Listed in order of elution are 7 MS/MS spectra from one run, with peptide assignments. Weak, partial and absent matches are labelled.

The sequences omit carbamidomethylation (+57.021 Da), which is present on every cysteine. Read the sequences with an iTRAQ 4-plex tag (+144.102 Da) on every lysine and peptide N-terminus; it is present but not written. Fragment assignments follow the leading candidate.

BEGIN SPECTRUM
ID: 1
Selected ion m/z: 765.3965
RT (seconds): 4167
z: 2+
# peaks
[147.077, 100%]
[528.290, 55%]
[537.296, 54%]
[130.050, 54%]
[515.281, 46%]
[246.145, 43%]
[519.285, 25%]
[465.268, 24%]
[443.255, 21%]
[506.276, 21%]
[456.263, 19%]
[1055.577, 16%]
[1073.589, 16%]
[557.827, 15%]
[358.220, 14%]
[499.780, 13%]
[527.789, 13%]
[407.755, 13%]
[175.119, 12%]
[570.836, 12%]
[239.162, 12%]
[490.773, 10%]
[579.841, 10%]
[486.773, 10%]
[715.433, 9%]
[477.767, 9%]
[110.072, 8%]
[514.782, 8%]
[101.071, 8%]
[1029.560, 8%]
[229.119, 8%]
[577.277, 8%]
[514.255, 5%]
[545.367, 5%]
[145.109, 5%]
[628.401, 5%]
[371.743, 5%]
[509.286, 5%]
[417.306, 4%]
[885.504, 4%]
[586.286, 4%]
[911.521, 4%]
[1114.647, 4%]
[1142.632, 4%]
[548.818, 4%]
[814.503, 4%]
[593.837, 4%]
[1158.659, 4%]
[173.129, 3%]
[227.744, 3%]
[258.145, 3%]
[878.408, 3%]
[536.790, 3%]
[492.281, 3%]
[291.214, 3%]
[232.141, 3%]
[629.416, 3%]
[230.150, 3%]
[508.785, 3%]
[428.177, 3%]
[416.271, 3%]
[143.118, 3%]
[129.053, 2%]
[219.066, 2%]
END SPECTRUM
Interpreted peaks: 147.08: y1 +Q; 246.15: y2 +V; 417.31: b1 +K; 545.37: b2 +Q; 514.26: b6++; 586.29: b8++ +SG; 130.05: y1-NH3; 229.12: y2-NH3; 628.40: b3-H3PO4; 715.43: b4-H3PO4; 814.50: b5-H3PO4; 407.76: b5-H3PO4++; 465.27: b6-H3PO4++; 508.79: b7-H3PO4++; 1073.59: b8-H3PO4; 537.30: b8-H3PO4++; 577.28: b8-H2O++; 593.84: b9-H3PO4++; 258.15: int SGI; 101.07: imm(Q); 145.11: cleaved tag
Rank 1: KQT(ph)SVDSGIVQ - 60% or KQTS(ph)VDSGIVQ - 40%
The fragments leave the site open.

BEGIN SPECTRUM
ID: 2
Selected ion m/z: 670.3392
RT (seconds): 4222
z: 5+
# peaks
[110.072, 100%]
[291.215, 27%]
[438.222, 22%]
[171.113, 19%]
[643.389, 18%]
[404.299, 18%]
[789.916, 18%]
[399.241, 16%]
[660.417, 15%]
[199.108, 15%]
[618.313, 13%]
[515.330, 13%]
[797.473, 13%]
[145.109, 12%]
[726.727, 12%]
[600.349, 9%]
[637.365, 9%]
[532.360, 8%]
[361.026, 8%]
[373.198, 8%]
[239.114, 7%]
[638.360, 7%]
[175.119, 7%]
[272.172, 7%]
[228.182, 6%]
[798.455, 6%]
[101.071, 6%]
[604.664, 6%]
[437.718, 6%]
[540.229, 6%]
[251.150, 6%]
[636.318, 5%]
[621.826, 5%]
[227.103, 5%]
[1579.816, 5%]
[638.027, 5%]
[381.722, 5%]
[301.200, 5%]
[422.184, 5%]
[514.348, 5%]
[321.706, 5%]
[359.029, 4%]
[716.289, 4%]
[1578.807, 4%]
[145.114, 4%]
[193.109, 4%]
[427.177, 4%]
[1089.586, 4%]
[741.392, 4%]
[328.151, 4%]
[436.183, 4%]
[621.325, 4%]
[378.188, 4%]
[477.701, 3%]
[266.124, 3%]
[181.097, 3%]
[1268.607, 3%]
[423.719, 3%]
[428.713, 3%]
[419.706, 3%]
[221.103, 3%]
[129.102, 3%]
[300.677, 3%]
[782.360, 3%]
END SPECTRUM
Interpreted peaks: 291.22: y1 +K; 404.30: y2 +I; 532.36: y3 +Q; 660.42: y4 +Q; 797.47: y5 +H; 399.24: y5++; 741.39: y11++; 789.92: y12++ +P; 1089.59: y16++; 726.73: y16+++; 436.18: b6++; 514.35: y3-H2O; 515.33: y3-NH3; 643.39: y4-NH3; 438.22: b3-H3PO4; 636.32: b5-H3PO4; 716.29: b5-H2O; 427.18: b6-H2O++; 437.72: b7-H3PO4++; 477.70: b7-H2O++; 171.11: int PT-CO; 181.10: int PT-H2O; 199.11: int PT; 221.10: int TH-H2O; 227.10: int PE; 239.11: int TH; 251.15: int LH; 266.12: int HQ; 328.15: int TPE; 540.23: int PPTED; 600.35: int PETK; 101.07: imm(Q); 110.07: imm(H); 145.11: cleaved tag
Rank 1: SHS(ph)PTHTPTPETKPPTEDELHQQIK - 85% or S(ph)HSPTHTPTPETKPPTEDELHQQIK - 10%
The fragments leave the site open.

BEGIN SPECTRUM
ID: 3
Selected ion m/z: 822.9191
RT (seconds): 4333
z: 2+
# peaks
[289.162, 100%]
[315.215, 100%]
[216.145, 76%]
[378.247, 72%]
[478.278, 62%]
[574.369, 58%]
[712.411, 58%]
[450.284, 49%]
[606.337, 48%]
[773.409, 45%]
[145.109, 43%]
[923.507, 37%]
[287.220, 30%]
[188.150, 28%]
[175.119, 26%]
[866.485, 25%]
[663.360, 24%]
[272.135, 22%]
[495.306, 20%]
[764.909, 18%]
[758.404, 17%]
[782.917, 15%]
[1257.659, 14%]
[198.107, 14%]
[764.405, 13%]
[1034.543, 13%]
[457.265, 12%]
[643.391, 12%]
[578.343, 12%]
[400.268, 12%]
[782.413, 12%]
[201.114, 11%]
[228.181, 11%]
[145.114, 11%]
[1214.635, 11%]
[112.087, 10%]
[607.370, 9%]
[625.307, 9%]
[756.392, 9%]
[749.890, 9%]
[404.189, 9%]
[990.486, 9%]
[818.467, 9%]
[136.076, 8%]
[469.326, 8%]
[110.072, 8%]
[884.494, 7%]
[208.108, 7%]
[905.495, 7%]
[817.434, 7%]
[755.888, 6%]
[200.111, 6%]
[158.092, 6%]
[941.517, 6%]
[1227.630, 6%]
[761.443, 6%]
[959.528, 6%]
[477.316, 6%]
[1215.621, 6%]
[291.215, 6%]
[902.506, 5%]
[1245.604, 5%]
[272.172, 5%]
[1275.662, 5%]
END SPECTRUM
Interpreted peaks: 378.25: y2 +KS; 477.32: y3 +V; 574.37: y4 +P; 216.15: b1 +A; 315.22: b2 +V; 478.28: b3 +Y; 606.34: b4 +Q; 663.36: b5 +G; 817.43: b7 +PG; 643.39: y5-H3PO4; 884.49: y8-H3PO4; 941.52: y9-H3PO4; 188.15: a1; 287.22: a2; 450.28: a3; 578.34: a4; 469.33: int PVK; 136.08: imm(Y); 145.11: cleaved tag
Rank 1: AVYQGPGSS(ph)PVKS - 90% or AVYQGPGS(ph)SPVKS - 10%
The fragments leave the site open.

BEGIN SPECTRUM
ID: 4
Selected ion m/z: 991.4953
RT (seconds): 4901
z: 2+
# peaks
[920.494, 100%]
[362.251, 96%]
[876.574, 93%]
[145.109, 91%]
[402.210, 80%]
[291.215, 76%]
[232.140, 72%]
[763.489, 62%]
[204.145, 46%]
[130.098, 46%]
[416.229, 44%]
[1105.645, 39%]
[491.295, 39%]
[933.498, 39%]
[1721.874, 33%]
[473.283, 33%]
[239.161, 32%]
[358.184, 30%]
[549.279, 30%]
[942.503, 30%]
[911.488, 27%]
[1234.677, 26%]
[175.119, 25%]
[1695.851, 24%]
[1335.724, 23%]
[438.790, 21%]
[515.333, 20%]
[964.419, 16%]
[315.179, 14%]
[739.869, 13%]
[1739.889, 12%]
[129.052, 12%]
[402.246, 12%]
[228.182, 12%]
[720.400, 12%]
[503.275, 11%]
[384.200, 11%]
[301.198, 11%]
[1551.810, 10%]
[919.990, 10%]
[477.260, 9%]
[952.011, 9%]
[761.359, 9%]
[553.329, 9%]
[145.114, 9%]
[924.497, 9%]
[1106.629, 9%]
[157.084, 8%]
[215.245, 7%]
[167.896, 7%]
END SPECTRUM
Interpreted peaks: 291.22: y1 +K; 362.25: y2 +A; 491.30: y3 +E; 763.49: y4 +K; 876.57: y5 +L; 1105.65: y7 +ND; 553.33: y7++; 1234.68: y8 +E; 1335.72: y9 +T; 232.14: b1 +S; 473.28: y3-H2O; 1551.81: y11-H3PO4; 315.18: b2-H2O; 402.21: b3-H3PO4; 549.28: b4-H3PO4; 204.15: a1; 942.50: parent-H3PO4++; 402.25: int KE; 515.33: int LKE; 145.11: cleaved tag
Rank 1: STS(ph)FTENDLKEAK - 80% or ST(ph)SFTENDLKEAK - 15%
The fragments leave the site open.

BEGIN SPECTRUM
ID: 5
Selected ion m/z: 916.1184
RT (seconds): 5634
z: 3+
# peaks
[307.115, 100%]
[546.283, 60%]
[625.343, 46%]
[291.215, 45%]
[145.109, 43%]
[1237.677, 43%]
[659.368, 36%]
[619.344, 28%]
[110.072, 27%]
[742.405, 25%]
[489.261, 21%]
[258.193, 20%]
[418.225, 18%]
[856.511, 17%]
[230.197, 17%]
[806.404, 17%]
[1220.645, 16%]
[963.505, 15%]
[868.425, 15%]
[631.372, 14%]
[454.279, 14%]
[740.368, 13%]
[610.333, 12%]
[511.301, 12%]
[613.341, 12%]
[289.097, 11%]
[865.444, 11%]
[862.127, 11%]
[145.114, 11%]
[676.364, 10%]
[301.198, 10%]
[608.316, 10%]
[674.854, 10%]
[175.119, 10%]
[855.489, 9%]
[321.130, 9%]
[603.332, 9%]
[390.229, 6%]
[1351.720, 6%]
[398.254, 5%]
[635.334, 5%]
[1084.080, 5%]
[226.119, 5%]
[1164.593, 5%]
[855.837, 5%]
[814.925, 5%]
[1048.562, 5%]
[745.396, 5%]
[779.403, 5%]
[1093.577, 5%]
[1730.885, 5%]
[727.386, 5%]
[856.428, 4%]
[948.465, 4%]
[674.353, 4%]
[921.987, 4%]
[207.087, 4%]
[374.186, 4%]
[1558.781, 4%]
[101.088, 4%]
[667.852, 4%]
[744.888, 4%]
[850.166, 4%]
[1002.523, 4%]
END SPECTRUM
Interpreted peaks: 291.22: y1 +K; 454.28: y2 +Y; 511.30: y3 +G; 625.34: y4 +N; 740.37: y5 +D; 868.43: y6 +Q; 1237.68: y8 +PK; 619.34: y8++; 1351.72: y9 +N; 676.36: y9++; 744.89: y10++ +H; 258.19: b1 +L; 418.23: b2 +C; 489.26: b3 +A; 546.28: b4 +G; 659.37: b5 +I; 806.40: b6 +M(ox); 608.32: y4-NH3; 1220.65: y8-NH3; 610.33: y8-H2O++; 667.85: y9-NH3++; 779.40: y11-H3PO4++; 814.93: y12-H3PO4++; 865.44: y13-H3PO4++; 921.99: y14-H3PO4++; 742.41: b6-CH4SO; 855.49: b7-CH4SO; 1002.52: b8-H2O; 230.20: a1; 390.23: a2; 631.37: a5; 289.10: int CAG; 613.34: int PKQD; 727.39: int PKQDN; 110.07: imm(H); 145.11: cleaved tag; 745.40: y10++ iso1
Rank 1: LCAGIM(ox)ITAS(ph)HNPKQDNGYK - 95%

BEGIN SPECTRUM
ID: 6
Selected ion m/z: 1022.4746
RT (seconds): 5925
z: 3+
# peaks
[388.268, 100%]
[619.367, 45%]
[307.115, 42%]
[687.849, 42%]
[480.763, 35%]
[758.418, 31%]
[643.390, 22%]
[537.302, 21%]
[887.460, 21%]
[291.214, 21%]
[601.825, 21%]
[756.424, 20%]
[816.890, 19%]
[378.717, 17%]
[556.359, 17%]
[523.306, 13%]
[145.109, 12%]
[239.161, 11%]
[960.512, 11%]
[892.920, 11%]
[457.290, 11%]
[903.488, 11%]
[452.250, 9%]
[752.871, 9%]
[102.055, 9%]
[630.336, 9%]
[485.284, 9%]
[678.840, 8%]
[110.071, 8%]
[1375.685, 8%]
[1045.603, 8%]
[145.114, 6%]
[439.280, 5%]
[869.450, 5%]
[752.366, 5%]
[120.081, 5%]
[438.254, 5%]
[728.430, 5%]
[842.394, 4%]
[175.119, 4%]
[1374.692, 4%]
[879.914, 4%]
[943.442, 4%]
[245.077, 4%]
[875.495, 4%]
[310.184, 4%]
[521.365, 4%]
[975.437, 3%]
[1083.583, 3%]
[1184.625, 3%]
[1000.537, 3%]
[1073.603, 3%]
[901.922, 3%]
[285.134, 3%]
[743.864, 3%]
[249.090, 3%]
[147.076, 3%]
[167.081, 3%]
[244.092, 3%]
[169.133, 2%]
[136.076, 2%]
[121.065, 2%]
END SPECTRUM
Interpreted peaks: 291.21: y1 +K; 388.27: y2 +P; 619.37: b3 +SKD; 310.18: b3++; 756.42: b4 +H; 378.72: b4++; 903.49: b5 +F; 452.25: b5++; 960.51: b6 +G; 480.76: b6++; 1073.60: b7 +L; 537.30: b7++; 601.83: b8++ +E; 630.34: b9++ +G; 1374.69: b10 +D; 687.85: b10++; 752.37: b11++ +E; 816.89: b12++ +E; 457.29: y3-H3PO4; 556.36: y4-H3PO4; 643.39: y5-H3PO4; 758.42: y6-H3PO4; 887.46: y7-H3PO4; 1000.54: y8-H3PO4; 1184.63: b8-H2O; 678.84: b10-H2O++; 743.86: b11-NH3++; 901.92: b14-H2O++; 975.44: b15-H2O++; 728.43: a4; 875.50: a5; 1045.60: a7; 245.08: int DE; 249.09: int TM(ox); 285.13: int HF; 102.06: imm(E); 110.07: imm(H); 120.08: imm(F); 145.11: cleaved tag
Rank 1: SKDHFGLEGDEESTM(ox)LEDSVS(ph)PK - 99%

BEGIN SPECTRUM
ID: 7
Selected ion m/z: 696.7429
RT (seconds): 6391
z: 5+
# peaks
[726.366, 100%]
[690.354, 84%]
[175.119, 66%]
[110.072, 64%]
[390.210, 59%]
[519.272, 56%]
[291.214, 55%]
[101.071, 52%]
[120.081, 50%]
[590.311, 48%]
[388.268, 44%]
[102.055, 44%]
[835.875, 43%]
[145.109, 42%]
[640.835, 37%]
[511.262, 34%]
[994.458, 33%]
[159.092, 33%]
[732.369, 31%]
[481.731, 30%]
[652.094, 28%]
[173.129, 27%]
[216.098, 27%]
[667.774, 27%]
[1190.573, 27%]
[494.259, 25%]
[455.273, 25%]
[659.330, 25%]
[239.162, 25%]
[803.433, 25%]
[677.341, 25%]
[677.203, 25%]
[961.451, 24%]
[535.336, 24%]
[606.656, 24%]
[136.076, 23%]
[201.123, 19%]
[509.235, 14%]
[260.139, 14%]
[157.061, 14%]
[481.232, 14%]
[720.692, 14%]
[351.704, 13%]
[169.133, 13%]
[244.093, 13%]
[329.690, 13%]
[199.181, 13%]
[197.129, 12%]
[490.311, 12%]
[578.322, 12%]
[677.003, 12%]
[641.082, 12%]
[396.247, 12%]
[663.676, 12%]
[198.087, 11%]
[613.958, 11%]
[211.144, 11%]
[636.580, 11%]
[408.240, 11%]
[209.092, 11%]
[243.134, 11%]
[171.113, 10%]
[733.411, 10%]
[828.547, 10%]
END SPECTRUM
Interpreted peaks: 175.12: y1 +R; 390.21: y3 +QS; 994.46: y9; 1190.57: y11 +PV; 732.37: y20+++; 519.27: b3 +M(ox)VQ; 590.31: b4 +A; 677.34: b5 +S; 455.27: b3-CH4SO; 659.33: b5-H2O; 961.45: b8-H3PO4; 509.24: int PPAQD; 101.07: imm(Q); 120.08: imm(F); 145.11: cleaved tag
Rank 1: M(ox)VQASS(ph)QSLLPPAQDRPRSPVPSAFSDQSR - 70% or M(ox)VQASSQS(ph)LLPPAQDRPRSPVPSAFSDQSR - 10% or none of these - 20%
The fragments leave the site open.

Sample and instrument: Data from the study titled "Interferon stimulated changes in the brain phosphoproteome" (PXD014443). Species: Mus musculus. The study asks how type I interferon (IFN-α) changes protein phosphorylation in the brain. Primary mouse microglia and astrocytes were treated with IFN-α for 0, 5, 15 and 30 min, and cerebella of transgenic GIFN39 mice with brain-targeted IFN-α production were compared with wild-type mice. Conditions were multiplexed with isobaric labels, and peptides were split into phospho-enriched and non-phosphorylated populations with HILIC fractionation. Sample conditions: material: primary astrocytes; extract: singly phosphorylated peptides; fraction: 2. The sample was digested using trypsin. Instrument | Q Exactive.